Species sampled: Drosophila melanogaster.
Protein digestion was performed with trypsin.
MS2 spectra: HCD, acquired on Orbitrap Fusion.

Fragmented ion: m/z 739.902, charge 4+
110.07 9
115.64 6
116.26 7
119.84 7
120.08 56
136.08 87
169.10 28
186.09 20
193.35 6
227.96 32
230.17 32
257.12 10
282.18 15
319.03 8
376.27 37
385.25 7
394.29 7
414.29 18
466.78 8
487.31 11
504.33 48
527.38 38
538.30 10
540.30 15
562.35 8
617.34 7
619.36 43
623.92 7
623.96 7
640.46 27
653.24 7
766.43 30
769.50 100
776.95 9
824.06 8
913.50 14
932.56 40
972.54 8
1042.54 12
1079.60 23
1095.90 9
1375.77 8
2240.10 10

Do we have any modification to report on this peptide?
Yes, a TMT 6/10/11-plex tag on the N-terminus, oxidation on M7 and a TMT 6/10/11-plex tag on K22.

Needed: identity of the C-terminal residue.
The residue is lysine (K).

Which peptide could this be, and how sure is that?
(tmt)-LAIIEYM(ox)PALAGQLGQEFFDQK(tmt)
Assignment confidence: 99%
Alternative assignments: none

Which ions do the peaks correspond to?
y1 at 376.27; y2 at 504.33; y3 at 619.36; y4 at 766.43; y5 at 913.50; y6 at 1042.54; b2 at 414.29; b3 at 527.38; b4 at 640.46; b5 at 769.50; b6 at 932.56; b7 at 1079.60; y2-NH3 at 487.31; internal-PA at 169.10; internal-GQ at 186.09; internal-AGQ at 257.12; internal-PAL at 282.18; internal-PALAGQ at 538.30; imm. F at 120.08; imm. Y at 136.08; tag ion at 230.17

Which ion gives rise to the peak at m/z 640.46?
m/z 640.46 represents b4, namely the first 4 residues (LAII), charge 1+.

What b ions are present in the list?
b2, b3, b4, b5, b6 and b7.

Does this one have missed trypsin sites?
No, none.